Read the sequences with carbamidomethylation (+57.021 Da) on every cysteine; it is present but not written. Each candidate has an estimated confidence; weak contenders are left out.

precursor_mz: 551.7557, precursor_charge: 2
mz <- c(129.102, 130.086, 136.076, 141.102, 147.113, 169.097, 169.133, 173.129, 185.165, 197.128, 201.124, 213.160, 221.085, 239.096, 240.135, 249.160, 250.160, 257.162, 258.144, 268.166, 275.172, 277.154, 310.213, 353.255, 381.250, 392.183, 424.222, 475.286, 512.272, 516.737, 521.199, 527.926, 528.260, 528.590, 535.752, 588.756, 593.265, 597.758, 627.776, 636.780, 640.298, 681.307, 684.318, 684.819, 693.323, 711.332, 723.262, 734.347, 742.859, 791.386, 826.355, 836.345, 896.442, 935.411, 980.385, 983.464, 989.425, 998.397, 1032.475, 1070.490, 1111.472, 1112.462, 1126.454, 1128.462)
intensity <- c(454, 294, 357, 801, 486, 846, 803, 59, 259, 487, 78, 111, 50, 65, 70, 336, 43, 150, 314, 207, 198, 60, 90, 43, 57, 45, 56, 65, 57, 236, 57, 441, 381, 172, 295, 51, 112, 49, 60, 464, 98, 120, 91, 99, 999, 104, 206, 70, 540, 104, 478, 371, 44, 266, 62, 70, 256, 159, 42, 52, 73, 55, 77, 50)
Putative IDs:
#1 IYDASENYK (prob. 0.99)
Chemical formula: C49H71N11O18
Calculated mass: 1101.4979 Da
Share of listed intensity explained: 29%
Observed mass: 1101.497 Da
Termini: one end was not made by the enzyme
Residues whose order the peaks leave open: S5-E6, N7-Y8
Explained peaks:
y(1)-18	129.102
y(1)-17	130.086
immonium Y	136.076
y(1)	147.113
a(2)	249.160
b(2)	277.154
b(3)	392.183
y(3)	424.222
y(5)	640.298
y(6)-18	693.323
y(6)	711.332
y(7)	826.355
y(8)	989.425

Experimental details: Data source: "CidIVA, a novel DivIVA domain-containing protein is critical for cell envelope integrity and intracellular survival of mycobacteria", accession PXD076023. Experimental condition: organism: Mycobacterium smegmatis; material: cell lysate immunoprecipitate; treatment: anti-FLAG pull-down; time: 12 h growth. Proteins were subjected to digestion with trypsin. Run on orbitrap, fragmented with HCD.